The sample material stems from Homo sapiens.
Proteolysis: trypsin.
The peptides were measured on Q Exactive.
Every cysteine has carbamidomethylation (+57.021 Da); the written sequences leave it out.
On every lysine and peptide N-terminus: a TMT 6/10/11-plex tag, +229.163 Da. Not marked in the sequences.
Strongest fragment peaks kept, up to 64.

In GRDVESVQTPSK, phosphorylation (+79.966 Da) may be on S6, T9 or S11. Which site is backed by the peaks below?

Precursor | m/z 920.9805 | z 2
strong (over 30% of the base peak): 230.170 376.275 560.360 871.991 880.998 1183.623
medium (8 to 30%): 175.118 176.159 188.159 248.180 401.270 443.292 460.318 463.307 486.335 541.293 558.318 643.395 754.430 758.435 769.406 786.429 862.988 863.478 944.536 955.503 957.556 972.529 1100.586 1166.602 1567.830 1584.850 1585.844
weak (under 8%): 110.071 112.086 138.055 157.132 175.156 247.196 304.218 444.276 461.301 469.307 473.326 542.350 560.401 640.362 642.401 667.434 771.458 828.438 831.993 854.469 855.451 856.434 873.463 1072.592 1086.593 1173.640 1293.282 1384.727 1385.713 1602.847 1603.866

Ion(s) y2 at 463.307 and y3 at 560.360: match for T9, no match for S11. It is T9, and not S6, that fits b6 at 873.463, b7 at 972.529 and b8 at 1100.586. The modification is placed on T9, which gives GRDVESVQT(ph)PSK.

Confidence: 99%
Peaks accounted for: intact tag at 230.170, y3 at 560.360, precursor-98(2+) at 871.991, b9-98 at 1183.623, y1 at 376.275, b3 at 558.318, b5 at 786.429, b3-17 at 541.293, b2 at 443.292, a7 at 944.536, b7 at 972.529, y4-98 at 643.395, b5-17 at 769.406, b8 at 1100.586, b7-17 at 955.503, a5 at 758.435, y7-98 at 957.556, y2 at 463.307, a8 at 1072.592, y3-18 at 542.350, b6-17 at 856.434, b6 at 873.463, y8-98 at 1086.593, b6-18 at 855.451, imm R-17 at 112.086, b4-17 at 640.362, y5-98 at 771.458